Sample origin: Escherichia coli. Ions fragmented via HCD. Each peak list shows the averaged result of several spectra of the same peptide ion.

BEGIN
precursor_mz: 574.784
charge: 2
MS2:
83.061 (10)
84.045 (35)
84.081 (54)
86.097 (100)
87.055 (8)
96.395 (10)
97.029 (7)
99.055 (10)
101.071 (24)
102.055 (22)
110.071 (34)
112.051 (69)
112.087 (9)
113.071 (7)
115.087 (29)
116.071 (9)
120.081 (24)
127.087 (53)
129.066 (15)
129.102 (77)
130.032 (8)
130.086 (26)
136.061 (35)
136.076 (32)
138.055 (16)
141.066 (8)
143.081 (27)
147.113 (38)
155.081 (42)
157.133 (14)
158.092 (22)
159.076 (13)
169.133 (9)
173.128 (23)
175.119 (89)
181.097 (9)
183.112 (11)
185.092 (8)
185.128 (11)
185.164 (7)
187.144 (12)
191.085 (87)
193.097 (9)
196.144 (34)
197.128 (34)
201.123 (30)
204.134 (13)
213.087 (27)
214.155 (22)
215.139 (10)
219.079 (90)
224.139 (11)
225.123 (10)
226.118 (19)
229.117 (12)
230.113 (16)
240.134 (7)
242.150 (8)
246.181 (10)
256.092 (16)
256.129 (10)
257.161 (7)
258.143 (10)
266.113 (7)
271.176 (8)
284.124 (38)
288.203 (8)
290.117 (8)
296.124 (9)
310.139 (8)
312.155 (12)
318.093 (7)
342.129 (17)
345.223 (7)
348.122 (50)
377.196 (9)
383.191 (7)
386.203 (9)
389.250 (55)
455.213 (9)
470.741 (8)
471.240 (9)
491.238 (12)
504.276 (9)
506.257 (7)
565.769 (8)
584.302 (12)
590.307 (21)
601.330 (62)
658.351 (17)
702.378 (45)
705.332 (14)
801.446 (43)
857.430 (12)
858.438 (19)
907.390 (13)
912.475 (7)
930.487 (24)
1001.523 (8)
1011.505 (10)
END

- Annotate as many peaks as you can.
  y1 at 175.119, y2 at 288.203, y3 at 389.250, y4 at 504.276, y5 at 601.330, y6 at 702.378, y7 at 801.446, y8 at 930.487, y9 at 1001.523, b2 at 219.079, b3 at 348.122, y1-17 at 158.092, y2-17 at 271.176, y5-17 at 584.302, y8-18 at 912.475, b2-64 at 155.081, b3-64 at 284.124, b4-64 at 383.191, a2 at 191.085, imm(E-18) at 84.045, imm(L/I) at 86.097, imm(E) at 102.055, imm(R-17) at 112.087

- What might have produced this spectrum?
  1) M(ox)AEVTPDTIR - 0.99

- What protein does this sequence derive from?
  HTH-type transcriptional regulator ZntR (zntR, P0ACS5), residues 10 to 19.